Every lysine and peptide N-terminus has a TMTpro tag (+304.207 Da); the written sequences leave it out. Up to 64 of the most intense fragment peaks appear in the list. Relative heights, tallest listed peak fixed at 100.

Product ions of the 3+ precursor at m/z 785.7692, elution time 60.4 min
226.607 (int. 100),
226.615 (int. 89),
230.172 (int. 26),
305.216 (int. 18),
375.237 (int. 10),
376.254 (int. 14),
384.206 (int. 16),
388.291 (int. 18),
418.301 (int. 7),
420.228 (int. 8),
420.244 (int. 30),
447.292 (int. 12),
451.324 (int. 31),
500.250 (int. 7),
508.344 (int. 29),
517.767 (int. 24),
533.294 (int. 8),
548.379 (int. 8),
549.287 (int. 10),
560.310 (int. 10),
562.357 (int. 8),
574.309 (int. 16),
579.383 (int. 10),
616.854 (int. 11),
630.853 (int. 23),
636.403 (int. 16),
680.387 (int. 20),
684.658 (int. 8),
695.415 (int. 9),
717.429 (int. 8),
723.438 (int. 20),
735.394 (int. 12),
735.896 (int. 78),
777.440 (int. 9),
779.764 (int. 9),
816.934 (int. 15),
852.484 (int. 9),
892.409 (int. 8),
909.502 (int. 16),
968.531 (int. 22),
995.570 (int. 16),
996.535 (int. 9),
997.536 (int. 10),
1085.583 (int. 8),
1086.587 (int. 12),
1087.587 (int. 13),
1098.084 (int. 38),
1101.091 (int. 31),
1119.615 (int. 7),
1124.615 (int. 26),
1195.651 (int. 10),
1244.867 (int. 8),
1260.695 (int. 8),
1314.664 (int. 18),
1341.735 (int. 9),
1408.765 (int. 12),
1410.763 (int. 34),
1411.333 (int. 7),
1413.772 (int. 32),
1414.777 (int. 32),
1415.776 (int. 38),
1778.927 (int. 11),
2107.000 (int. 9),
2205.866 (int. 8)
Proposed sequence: DERNQSIIVSGESGAGK
Chance of being right: 99%
PTMs: only the fixed ones; Elemental formula: C86[13C]14H169N25[15N]4O35; Monoisotopic mass: 2354.2687 Da; Precursor error: +7.2 ppm; Matched intensity: 29%; Bond coverage: 13 of 16; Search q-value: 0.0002; Taxon: Mus musculus; Residues whose order the peaks leave open: R3-S6
Peak labels:
mz,ion
305.216,whole tag
420.244,b1+
451.324,y1+
508.344,y2+
517.767,b6++
549.287,b2+
562.357,y3-NH3+
574.309,b7++
579.383,y3+
630.853,b8++
636.403,y4+
680.387,b9++
723.438,y5+
779.764,p-H2O+++
816.934,b12++
852.484,y6+
909.502,y7+
968.531,y16++
996.535,y8+
997.536,y8+ isotope
1260.695,b8+

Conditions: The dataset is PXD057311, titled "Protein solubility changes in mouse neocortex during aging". The biological material was derived from Mus musculus. Sample details: run type: fraction series; material: neocortex; fraction: basic pH fraction 54. The sample was digested using trypsin. Instrument and fragmentation method: Orbitrap Exploris 480, HCD.